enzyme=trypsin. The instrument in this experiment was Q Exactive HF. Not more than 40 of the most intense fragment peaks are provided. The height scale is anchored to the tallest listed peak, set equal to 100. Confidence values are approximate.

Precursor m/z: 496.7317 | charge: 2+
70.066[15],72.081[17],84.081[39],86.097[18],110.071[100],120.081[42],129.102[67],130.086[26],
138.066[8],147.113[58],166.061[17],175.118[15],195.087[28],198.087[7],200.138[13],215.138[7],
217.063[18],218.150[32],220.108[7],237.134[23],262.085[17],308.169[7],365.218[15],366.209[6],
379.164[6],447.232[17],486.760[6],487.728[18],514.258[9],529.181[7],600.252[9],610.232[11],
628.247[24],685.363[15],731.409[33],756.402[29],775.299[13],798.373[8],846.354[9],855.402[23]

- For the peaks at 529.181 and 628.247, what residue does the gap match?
  The residue mass of valine (V) is 99.068, which matches the gap of 99.066.

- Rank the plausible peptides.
  HGSC[Carbamidomethyl]SVFAK [0.90]

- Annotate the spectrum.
  147.113 y1, 218.150 y2, 365.218 y3, 798.373 y7, 855.402 y8, 195.087 b2, 529.181 b5, 628.247 b6, 846.354 b8, 129.102 y1-H2O, 130.086 y1-NH3, 200.138 y2-H2O, 600.252 a6, 487.728 prec-H2O 2+, 72.081 imm(V), 84.081 imm(K-NH3), 110.071 imm(H), 120.081 imm(F)